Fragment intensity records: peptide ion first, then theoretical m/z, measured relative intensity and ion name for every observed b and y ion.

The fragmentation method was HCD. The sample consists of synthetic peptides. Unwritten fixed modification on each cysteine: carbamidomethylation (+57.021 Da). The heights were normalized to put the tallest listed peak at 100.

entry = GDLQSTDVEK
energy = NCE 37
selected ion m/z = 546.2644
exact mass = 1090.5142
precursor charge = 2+
147.113 ... 17% y1, 173.056 ... 12% b2, 276.155 ... 31% y2
286.140 ... 15% b3, 375.224 ... 21% y3, 403.698 ... 1% y7++
490.251 ... 17% y4, 591.298 ... 21% y5, 678.330 ... 100% y6
806.389 ... 22% y7, 919.473 ... 5% y8
END

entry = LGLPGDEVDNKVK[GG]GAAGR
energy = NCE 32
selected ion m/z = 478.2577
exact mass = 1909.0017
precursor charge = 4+
171.113 ... 14% b2, 175.119 ... 5% y1, 232.140 ... 8% y2
284.197 ... 9% b3, 303.178 ... 13% y3, 337.191 ... 10% y6++
374.215 ... 8% y4, 381.250 ... 3% b4, 386.725 ... 4% y7++
431.236 ... 73% y5, 438.271 ... 5% b5, 450.772 ... 26% y8++
507.794 ... 59% y9++, 542.945 ... 60% y15+++, 553.298 ... 10% b6
565.307 ... 100% y10++, 580.639 ... 2% y16+++, 614.841 ... 33% y11++
673.374 ... 60% y6, 679.363 ... 9% y12++, 682.341 ... 22% b7
736.876 ... 12% y13++, 765.387 ... 38% y14++, 772.442 ... 41% y7
813.913 ... 11% y15++, 900.537 ... 4% y8, 1014.580 ... 3% y9
1129.607 ... 3% y10
END

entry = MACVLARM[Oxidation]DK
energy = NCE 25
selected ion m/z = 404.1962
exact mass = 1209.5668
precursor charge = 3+
147.113 ... 3% y1, 203.085 ... 7% b2, 363.116 ... 2% b3
375.202 ... 4% y6++, 424.737 ... 9% y7++, 504.752 ... 56% y8++
540.270 ... 100% y9++, 565.276 ... 2% y4, 636.313 ... 5% y5
749.397 ... 9% y6, 848.466 ... 4% y7
END

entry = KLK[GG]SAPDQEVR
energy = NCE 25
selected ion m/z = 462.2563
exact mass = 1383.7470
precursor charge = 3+
175.119 ... 6% y1, 242.186 ... 2% b2, 266.148 ... 1% y4++
274.187 ... 10% y2, 286.182 ... 1% b4++, 321.700 ... 9% b5++
370.227 ... 6% b6++, 372.188 ... 100% y6++, 403.230 ... 11% y3
407.706 ... 3% y7++, 427.740 ... 4% b7++, 484.324 ... 4% b3
491.769 ... 2% b8++, 531.289 ... 22% y4, 556.291 ... 2% b9++
571.356 ... 3% b4, 628.833 ... 1% y10++, 642.393 ... 52% b5
646.315 ... 25% y5, 743.368 ... 48% y6, 814.405 ... 1% y7
854.473 ... 3% b7, 901.437 ... 2% y8
END

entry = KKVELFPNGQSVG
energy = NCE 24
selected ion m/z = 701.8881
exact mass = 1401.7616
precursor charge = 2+
175.108 ... 8% y2, 257.197 ... 5% b2, 262.140 ... 9% y3
356.266 ... 8% b3, 390.198 ... 3% y4, 447.220 ... 1% y5
485.308 ... 6% b4, 507.293 ... 1% b9++, 561.263 ... 1% y6
571.322 ... 26% b10++, 598.392 ... 29% b5, 614.838 ... 62% b11++
658.315 ... 75% y7, 664.372 ... 100% b12++, 745.461 ... 80% b6
805.384 ... 24% y8, 842.513 ... 3% b7, 918.468 ... 3% y9
956.556 ... 7% b8, 1013.578 ... 5% b9, 1047.510 ... 2% y10
1141.636 ... 18% b10, 1146.579 ... 2% y11, 1228.668 ... 7% b11
1274.674 ... 3% y12
END